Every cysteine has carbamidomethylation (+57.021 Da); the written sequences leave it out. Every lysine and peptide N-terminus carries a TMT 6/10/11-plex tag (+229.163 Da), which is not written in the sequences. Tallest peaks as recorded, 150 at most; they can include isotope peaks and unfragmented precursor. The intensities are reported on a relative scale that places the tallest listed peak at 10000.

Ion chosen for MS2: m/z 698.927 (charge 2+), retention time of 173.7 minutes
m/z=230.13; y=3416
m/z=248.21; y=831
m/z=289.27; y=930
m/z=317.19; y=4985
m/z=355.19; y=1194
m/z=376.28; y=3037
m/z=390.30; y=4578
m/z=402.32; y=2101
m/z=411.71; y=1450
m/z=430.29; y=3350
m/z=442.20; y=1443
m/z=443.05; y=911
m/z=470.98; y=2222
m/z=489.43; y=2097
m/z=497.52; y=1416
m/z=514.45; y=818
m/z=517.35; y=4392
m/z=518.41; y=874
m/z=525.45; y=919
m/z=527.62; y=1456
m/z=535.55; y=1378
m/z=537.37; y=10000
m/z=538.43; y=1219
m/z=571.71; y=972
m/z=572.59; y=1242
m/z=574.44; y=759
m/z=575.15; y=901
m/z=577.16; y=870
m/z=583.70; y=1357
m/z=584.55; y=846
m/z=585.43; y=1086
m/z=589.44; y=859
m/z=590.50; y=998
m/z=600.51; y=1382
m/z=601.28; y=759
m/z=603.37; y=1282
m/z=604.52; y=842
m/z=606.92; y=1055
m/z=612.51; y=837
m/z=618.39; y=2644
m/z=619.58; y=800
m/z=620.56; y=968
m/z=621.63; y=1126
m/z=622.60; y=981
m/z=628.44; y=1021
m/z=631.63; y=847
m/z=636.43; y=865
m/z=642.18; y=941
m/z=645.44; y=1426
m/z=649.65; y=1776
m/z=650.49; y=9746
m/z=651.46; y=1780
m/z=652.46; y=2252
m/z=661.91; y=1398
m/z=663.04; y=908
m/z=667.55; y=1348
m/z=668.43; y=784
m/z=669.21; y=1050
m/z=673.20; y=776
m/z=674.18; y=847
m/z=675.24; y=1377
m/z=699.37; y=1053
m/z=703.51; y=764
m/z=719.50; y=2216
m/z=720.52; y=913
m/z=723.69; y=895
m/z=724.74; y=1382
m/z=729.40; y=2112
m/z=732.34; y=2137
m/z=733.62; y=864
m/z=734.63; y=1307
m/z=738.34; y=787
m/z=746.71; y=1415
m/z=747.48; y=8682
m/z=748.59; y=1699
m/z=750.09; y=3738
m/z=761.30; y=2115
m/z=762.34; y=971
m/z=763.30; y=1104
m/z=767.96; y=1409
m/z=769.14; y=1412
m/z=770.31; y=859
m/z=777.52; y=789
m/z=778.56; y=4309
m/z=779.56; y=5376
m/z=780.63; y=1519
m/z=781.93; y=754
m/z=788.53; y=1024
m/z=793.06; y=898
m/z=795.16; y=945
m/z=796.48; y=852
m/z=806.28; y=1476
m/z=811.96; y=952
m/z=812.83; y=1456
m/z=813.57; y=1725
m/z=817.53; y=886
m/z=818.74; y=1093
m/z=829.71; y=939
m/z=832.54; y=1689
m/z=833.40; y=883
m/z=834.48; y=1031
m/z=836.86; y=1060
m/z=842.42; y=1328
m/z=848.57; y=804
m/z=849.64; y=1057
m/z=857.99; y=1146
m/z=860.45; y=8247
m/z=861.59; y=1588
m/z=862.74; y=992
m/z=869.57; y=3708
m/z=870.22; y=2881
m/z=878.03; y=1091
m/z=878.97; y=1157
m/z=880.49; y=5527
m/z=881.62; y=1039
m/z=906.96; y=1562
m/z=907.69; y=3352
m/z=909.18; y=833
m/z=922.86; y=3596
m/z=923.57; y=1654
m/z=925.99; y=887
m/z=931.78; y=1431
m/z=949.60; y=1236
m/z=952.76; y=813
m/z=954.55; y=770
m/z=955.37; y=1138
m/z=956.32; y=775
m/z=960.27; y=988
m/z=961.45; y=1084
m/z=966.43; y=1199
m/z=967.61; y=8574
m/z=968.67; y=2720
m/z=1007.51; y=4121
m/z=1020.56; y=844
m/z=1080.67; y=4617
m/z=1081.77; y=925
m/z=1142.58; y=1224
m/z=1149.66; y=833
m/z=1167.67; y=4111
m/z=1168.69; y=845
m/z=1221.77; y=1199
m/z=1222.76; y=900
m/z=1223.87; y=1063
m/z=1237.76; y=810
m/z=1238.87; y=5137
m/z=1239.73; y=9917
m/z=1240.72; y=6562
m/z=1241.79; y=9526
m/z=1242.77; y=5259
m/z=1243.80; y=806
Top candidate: unknown
Precursor neutral mass: 1395.839 Da

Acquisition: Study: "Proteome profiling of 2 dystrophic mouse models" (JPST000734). The specimen is from Mus musculus. Digestion enzyme: trypsin. Data were collected with CID fragmentation on Q Exactive. Fragment tolerance: 0.5 m/z.